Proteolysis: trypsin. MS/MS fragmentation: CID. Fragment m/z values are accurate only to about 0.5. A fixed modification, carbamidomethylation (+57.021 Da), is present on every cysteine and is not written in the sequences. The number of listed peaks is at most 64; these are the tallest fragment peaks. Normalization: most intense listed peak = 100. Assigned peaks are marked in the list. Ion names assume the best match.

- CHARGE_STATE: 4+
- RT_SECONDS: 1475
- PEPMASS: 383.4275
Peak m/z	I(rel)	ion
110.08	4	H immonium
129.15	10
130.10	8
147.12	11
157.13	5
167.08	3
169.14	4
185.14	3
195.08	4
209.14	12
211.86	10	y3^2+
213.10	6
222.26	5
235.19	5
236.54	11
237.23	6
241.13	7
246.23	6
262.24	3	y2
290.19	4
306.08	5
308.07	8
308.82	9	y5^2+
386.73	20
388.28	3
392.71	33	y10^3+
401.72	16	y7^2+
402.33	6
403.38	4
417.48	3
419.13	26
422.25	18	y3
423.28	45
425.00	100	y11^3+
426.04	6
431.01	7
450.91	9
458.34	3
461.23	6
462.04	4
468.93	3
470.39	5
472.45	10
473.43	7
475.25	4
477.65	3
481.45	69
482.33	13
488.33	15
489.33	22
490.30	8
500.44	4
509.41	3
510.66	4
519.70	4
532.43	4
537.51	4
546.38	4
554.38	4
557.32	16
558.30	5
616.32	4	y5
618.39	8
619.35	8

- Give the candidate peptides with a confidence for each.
  EEPHVHSVGHCSR
Confidence in the match: 0.99
Other candidates: none

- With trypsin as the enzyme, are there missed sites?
  There are none.

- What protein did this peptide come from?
  Valine--tRNA ligase (valS, Q6MQK8, Bdellovibrio bacteriovorus), residues 338 to 350.

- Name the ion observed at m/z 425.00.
  The ion y11^3+ accounts for m/z 425.00: the last 11 residues (PHVHSVGHCSR), charge 3+.

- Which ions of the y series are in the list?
  y2, y3, y5, y7, y10 and y11.